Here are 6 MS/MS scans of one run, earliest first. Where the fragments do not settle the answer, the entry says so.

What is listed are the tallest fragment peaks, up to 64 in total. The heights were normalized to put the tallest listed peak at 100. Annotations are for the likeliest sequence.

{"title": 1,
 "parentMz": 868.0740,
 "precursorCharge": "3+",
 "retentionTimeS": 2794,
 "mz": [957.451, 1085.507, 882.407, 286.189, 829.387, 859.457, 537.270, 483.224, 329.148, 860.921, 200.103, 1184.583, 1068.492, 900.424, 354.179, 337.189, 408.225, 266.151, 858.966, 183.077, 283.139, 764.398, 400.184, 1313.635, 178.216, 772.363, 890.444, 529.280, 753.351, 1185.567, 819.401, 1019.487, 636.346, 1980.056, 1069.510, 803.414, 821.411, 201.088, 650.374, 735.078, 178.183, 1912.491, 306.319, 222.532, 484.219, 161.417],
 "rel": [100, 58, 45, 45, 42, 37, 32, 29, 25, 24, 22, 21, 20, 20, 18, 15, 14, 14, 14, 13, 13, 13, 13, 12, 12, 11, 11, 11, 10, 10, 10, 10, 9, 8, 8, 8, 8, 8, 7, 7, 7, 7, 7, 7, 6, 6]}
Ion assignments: 183.077 -> b2-NH3, 200.103 -> b2, 201.088 -> internal-EA, 266.151 -> internal-PPA, 286.189 -> y2, 329.148 -> b3, 337.189 -> internal-PPAA, 354.179 -> internal-APGQ, 400.184 -> b4, 408.225 -> internal-PPAAA, 483.224 -> internal-PGQAE, 529.280 -> y4, 537.270 -> internal-PPAAAE, 753.351 -> b8, 772.363 -> y6, 829.387 -> y7, 860.921 -> y17++, 882.407 -> b9, 900.424 -> y8, 957.451 -> y9, 1068.492 -> y10-NH3, 1085.507 -> y10, 1184.583 -> y11, 1313.635 -> y12
Proposed peptides:
1. AQEAPGQAEPPAAAEVQGAGNENEPR[Methyl] (confidence 85%)
2. none of these (confidence 15%)

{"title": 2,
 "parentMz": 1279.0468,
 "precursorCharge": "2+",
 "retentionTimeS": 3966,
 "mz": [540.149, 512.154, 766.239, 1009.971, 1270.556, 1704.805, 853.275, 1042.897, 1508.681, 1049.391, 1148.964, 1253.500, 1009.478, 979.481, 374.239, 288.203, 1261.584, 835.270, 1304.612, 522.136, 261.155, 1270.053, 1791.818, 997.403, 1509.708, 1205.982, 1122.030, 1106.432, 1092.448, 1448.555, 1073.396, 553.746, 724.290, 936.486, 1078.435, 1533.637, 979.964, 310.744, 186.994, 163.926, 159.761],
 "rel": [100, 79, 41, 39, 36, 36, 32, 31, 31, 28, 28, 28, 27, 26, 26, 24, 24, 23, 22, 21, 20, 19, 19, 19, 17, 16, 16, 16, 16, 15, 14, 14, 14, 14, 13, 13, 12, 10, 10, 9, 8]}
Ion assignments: 261.155 -> y2, 374.239 -> y3, 512.154 -> a5, 522.136 -> b5-H2O, 540.149 -> b5, 724.290 -> b14++, 766.239 -> b7, 835.270 -> b8-H2O, 853.275 -> b8, 979.481 -> y9, 1009.478 -> y19++, 1042.897 -> b20++, 1049.391 -> b10, 1092.448 -> b21++, 1106.432 -> b11, 1148.964 -> b22++, 1205.982 -> b23++, 1253.500 -> b12, 1270.053 -> parent-H2O++, 1270.556 -> parent-NH3++, 1304.612 -> y12, 1508.681 -> y14, 1704.805 -> y16, 1791.818 -> y17
Proposed peptides:
1. C[Pyro-carbamidomethyl]GDSHPESPVGFGHMSTTGC[Carbamidomethyl]VLNK (confidence 70%)
2. none of these (confidence 30%)

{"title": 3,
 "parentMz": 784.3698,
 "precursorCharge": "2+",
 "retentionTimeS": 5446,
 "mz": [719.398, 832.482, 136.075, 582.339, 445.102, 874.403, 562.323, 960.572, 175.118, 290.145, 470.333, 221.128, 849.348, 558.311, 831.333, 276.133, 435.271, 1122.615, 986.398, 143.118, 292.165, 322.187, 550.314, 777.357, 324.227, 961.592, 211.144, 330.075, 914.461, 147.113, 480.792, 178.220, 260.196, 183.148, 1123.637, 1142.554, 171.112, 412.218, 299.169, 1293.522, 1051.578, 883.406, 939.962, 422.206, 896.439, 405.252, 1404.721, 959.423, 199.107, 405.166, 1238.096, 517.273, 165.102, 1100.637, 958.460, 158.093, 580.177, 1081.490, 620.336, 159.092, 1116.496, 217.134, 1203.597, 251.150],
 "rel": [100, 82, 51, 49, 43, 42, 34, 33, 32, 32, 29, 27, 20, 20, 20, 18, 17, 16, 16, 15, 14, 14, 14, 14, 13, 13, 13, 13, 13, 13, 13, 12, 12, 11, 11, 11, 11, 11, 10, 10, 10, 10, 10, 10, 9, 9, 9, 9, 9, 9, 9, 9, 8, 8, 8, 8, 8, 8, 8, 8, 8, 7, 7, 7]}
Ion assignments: 136.075 -> Y immonium, 158.093 -> y1-NH3, 175.118 -> y1, 251.150 -> internal-LH, 292.165 -> internal-YK, 322.187 -> y2, 330.075 -> b3, 405.252 -> internal-YKL, 435.271 -> y3, 445.102 -> b4, 480.792 -> y7++, 562.323 -> y8++, 582.339 -> y4, 719.398 -> y5, 831.333 -> b7-H2O, 832.482 -> y6, 849.348 -> b7, 960.572 -> y7, 986.398 -> b8, 1123.637 -> y8
Proposed peptides:
1. C[Pyro-carbamidomethyl]GEDYKLHFIFR (confidence 70%)
2. none of these (confidence 30%)

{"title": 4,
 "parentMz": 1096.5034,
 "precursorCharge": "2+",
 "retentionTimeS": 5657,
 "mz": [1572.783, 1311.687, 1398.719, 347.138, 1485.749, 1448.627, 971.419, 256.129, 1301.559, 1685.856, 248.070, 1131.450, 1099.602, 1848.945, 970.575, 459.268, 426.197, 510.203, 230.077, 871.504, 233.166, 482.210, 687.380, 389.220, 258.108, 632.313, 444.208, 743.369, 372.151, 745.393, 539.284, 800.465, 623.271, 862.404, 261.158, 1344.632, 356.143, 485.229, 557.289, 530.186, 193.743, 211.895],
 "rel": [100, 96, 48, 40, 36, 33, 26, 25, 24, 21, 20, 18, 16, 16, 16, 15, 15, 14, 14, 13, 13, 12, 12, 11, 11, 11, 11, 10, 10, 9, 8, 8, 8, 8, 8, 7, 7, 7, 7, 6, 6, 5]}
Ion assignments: none made
Proposed peptides: no reliable match

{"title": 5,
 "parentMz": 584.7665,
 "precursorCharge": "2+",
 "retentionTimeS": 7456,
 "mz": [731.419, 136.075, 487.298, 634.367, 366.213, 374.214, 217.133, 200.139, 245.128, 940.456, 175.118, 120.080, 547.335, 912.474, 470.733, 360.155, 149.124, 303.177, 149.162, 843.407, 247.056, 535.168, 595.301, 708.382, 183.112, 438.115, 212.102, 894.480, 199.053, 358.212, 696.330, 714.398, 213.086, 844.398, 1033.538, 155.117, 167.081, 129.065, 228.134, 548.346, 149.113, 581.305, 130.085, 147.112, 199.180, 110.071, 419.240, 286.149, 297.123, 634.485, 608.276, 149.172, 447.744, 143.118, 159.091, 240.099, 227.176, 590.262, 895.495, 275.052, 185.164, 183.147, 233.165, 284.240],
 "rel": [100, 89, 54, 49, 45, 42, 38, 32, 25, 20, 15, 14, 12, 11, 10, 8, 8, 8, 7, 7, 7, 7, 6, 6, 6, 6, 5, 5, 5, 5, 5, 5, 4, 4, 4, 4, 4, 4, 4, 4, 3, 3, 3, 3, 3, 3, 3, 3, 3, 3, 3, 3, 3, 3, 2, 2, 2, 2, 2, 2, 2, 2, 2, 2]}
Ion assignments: 120.080 -> F immonium, 136.075 -> Y immonium, 175.118 -> y1, 217.133 -> internal-PF-CO, 245.128 -> internal-PF, 247.056 -> a2, 275.052 -> b2, 286.149 -> y2-NH3, 303.177 -> y2, 358.212 -> internal-PFI, 366.213 -> y6++, 374.214 -> y3, 438.115 -> b3, 447.744 -> y7++, 487.298 -> y4, 535.168 -> b4, 634.367 -> y5, 714.398 -> y6-NH3, 731.419 -> y6, 894.480 -> y7
Proposed peptides:
1. C[Pyro-carbamidomethyl]MYPFIAQR (confidence 75%)
2. none of these (confidence 25%)

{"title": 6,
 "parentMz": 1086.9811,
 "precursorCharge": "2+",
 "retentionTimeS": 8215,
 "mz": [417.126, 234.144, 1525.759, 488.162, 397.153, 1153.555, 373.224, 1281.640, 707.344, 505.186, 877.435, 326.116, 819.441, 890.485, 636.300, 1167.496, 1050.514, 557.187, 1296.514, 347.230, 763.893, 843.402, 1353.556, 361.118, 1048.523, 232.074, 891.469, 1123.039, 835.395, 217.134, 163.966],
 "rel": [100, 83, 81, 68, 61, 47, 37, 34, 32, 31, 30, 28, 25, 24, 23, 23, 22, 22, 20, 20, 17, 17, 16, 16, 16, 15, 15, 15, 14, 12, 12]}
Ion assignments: 232.074 -> internal-C[Carbamidomethyl]A, 234.144 -> y2, 347.230 -> y3, 361.118 -> internal-AC[Carbamidomethyl]E, 373.224 -> internal-PFK, 417.126 -> b3, 488.162 -> b4, 505.186 -> internal-LC[Carbamidomethyl]AC[Carbamidomethyl], 636.300 -> y5, 707.344 -> y6, 843.402 -> y14++, 877.435 -> y8, 1153.555 -> y10, 1167.496 -> b9, 1281.640 -> y11, 1296.514 -> b10, 1353.556 -> b11, 1525.759 -> y13
Proposed peptides:
1. C[Pyro-carbamidomethyl]LC[Carbamidomethyl]AC[Carbamidomethyl]PFKFEGIAC[Carbamidomethyl]EISK (confidence 75%)
2. none of these (confidence 25%)

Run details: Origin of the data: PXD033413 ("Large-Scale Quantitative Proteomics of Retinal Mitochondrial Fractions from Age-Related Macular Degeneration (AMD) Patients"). The sample was obtained from Homo sapiens. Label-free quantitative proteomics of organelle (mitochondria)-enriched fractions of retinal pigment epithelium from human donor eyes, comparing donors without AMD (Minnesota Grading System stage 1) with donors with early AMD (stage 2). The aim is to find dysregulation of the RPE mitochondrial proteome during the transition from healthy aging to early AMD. Sample details: material: retinal pigment epithelium, organelle-enriched fraction; clinical group: early AMD (Minnesota Grading System stage 2). Digest: trypsin. Acquired on Orbitrap Fusion Lumos.